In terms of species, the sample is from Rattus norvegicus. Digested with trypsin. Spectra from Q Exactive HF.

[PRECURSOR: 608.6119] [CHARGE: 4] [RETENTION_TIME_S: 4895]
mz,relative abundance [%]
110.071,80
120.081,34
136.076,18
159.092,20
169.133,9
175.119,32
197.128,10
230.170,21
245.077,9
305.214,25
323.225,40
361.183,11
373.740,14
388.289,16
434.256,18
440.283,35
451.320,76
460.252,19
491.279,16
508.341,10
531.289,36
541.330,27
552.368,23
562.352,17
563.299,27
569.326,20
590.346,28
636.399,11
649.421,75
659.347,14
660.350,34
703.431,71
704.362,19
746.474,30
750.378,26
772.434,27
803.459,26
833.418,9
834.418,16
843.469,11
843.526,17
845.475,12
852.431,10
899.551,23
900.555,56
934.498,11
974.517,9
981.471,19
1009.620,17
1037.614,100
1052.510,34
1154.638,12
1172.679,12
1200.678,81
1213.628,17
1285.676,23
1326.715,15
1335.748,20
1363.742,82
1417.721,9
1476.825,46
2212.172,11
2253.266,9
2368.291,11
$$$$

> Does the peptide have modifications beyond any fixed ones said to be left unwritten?
Yes. Modification entry: a TMTpro tag on the N-terminus and a TMTpro tag on K16.

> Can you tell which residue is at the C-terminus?
Lysine, K.

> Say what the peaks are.
451.320 is y1 +K[TMTpro] | 552.368 is y2 +T | 649.421 is y3 +P | 746.474 is y4 +P | 373.740 is y4++ | 843.526 is y5 +P | 491.279 is b2 +[TMTpro]-AD | 590.346 is b3 +V | 703.431 is b4 +I | 899.551 is b6 +PV | 562.352 is a3 | 110.071 is imm. H | 136.076 is imm. Y | 305.214 is whole tag

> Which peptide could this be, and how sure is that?
[TMTpro]-ADVIPVHYYLIPPPTK[TMTpro] - 99%
Likely interfering peptide: [TMTpro]-EEWTEAIQAVADR (3+, m/z 607.98): 175.119 is y1 | 361.183 is y3 | 460.252 is y4 | 531.289 is y5 | 563.299 is b2 | 659.347 is y6 | 772.434 is y7 | 843.469 is y8